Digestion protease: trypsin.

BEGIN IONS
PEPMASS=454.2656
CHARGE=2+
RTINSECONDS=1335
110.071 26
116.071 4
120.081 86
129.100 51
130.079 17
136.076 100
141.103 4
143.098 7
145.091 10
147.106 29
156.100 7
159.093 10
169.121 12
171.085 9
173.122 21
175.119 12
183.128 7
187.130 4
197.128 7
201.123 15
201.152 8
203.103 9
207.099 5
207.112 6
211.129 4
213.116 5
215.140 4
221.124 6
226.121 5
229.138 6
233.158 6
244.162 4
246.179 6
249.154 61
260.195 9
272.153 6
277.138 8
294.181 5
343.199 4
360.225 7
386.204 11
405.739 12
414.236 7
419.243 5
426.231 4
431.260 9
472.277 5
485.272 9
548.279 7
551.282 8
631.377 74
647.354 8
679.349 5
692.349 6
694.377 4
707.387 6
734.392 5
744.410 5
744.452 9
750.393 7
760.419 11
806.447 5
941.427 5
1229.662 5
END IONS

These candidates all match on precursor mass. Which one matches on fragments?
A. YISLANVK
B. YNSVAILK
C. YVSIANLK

The answer is A. The matched b and y ions number 5 for A, 2 for B and 2 for C.

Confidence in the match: near certain, 98%
Peak labels:
imm(Y): 136.076
y2+: 246.179
y3-NH3+: 343.199
y3+: 360.225
int(SLAN): 386.204
y4-NH3+: 414.236
y4+: 431.260
y6+: 631.377
y7+: 744.452